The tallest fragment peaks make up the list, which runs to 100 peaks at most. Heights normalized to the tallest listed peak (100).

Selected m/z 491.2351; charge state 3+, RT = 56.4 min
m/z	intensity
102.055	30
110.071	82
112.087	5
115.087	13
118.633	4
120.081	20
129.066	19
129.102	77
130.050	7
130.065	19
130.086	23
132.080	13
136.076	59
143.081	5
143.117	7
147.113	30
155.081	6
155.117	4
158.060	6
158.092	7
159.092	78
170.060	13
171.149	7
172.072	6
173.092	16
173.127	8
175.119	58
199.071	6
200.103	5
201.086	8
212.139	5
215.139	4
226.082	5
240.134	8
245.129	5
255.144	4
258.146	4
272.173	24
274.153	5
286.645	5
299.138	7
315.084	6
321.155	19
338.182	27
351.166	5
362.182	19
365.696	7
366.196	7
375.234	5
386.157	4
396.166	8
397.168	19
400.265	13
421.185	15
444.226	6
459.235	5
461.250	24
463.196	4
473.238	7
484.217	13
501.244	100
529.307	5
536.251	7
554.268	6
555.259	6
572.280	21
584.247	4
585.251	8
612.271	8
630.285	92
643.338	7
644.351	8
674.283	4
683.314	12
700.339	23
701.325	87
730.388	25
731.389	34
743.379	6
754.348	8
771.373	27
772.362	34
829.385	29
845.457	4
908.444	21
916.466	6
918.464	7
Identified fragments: {"501.244": "y3", "630.285": "y4", "701.325": "y5", "159.092": "Imm-W", "136.076": "Imm-Y", "175.119": "y1", "772.362": "y6", "102.055": "Imm-E", "829.385": "y7", "771.373": "b7", "338.182": "y2", "700.339": "b6", "572.280": "b4", "129.066": "int. AG", "321.155": "y2-NH3", "173.092": "int. AE-CO", "484.217": "y3-NH3", "115.087": "int. AA-CO", "683.314": "b6-NH3", "201.086": "int. AE", "612.271": "y4-H2O", "754.348": "b7-NH3", "158.092": "b2(2+)", "554.268": "b4-H2O", "743.379": "a7", "444.226": "b3", "555.259": "b4-NH3", "200.103": "int. QA", "351.166": "y5(2+)", "286.645": "b4(2+)", "143.081": "int. AA", "112.087": "Imm-R-NH3"}
Assignment: KWEQAGAAEYYR
Match probability: 99%
Modified residues: none; Chemical formula: C67H94N18O20; Precursor error: -3.9 ppm; Cleavages seen: 10 of 11; Order taken from the database: K1-W2

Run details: Protease for the digest: trypsin. MS/MS acquired on Q Exactive Plus.